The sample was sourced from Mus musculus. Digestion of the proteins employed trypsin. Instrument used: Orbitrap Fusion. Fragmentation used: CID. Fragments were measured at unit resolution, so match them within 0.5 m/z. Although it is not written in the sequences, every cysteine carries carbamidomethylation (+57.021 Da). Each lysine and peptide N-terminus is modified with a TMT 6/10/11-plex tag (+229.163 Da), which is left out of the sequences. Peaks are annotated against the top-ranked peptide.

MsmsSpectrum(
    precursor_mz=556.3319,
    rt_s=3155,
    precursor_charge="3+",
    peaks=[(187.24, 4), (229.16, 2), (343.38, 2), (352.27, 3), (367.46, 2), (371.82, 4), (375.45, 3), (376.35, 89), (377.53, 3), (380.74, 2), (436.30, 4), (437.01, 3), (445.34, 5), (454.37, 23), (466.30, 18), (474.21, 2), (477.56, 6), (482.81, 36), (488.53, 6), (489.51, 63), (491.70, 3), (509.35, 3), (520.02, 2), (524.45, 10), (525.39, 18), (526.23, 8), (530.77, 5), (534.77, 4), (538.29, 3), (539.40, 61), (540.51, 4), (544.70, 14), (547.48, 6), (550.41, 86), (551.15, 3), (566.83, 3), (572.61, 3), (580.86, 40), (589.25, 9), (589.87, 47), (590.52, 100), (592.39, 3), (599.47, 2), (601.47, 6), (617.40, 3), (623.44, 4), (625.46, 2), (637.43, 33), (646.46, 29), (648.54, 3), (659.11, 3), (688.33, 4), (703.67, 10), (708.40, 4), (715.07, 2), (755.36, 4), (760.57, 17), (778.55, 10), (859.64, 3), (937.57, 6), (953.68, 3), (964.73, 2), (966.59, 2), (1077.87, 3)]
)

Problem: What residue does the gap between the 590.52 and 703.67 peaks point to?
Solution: A residue mass of 113.08, that of leucine or isoleucine (L/I), matches the observed gap of 113.15.

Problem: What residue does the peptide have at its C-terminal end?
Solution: Lysine, i.e. K.

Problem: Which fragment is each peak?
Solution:
ion	m/z
y1 +K	376.35
y2 +L	489.51
y3 +T	590.52
y4 +L	703.67
y5 +G	760.57
y7(2+) +QE	509.35
y9(2+) +PS	601.47
b1 +H	367.46
b2 +V	466.30
b5 +PSQ	778.55
b6(2+) +E	454.37
b7 +G	964.73
b7(2+)	482.81
b8(2+) +L	539.40
b9(2+) +T	589.87
b10(2+) +L	646.46
b9-H2O(2+)	580.86
b10-H2O(2+)	637.43
precursor-H2O(3+)	550.41
y1 M+1	377.53

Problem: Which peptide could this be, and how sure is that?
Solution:
1) HVPSQEGLTLK | 0.99

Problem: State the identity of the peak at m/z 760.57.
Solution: The ion observed at m/z 760.57 is y5. It represents the last 5 residues (GLTLK), charge 1+.

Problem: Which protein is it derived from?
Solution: Obscurin (Obscn, A2AAJ9), residues 3393 to 3403.

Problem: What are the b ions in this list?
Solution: b1, b2, b5, b6, b7, b8, b9 and b10.

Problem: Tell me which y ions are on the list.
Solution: y1, y2, y3, y4, y5, y7 and y9.